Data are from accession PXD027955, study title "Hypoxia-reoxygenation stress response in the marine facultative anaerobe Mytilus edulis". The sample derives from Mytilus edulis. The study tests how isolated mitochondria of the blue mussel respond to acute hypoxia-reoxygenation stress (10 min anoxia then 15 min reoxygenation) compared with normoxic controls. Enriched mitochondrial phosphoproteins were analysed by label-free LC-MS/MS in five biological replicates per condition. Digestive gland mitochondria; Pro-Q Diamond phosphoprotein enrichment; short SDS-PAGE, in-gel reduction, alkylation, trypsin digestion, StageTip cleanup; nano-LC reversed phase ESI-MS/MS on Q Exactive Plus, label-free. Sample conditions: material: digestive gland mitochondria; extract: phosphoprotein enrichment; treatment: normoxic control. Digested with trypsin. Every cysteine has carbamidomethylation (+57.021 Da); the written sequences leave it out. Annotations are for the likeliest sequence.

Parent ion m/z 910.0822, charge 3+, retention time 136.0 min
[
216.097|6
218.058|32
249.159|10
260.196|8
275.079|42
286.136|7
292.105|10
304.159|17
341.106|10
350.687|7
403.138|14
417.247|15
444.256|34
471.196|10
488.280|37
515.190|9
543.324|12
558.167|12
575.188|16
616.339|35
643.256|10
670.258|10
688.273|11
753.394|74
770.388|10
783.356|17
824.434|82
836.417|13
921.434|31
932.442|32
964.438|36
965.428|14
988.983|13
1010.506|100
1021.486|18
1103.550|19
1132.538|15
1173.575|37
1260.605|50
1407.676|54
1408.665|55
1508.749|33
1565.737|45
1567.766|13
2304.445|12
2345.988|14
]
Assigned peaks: 304.159 -> y2 +ER, 417.247 -> y3 +I, 488.280 -> y4 +A, 616.339 -> y5 +Q, 753.394 -> y6 +H, 824.434 -> y7 +A, 1010.506 -> y8 +W, 1173.575 -> y9 +Y, 1260.605 -> y10 +S, 1407.676 -> y11 +F, 1565.737 -> y13 +GT, 964.438 -> y17++, 218.058 -> b2 +CG, 275.079 -> b3 +G, 403.138 -> b4 +Q, 575.188 -> b6 +GD, 688.273 -> b7 +L, 932.442 -> y17-CH4SO++, 558.167 -> b6-NH3, 670.258 -> b7-H2O, 216.097 -> internal SGA
Sequence: CGGQGDLLSGAM[+15.9949]GTFSYWAHQAIER
Confidence: very strong, 99%
Not ruled out: nothing close
Modifications: oxidation on M12; Formula: C117H174N34O38S2; Precursor error: +2.9 ppm; Explained intensity: 65%; Neutral mass: 2727.225 Da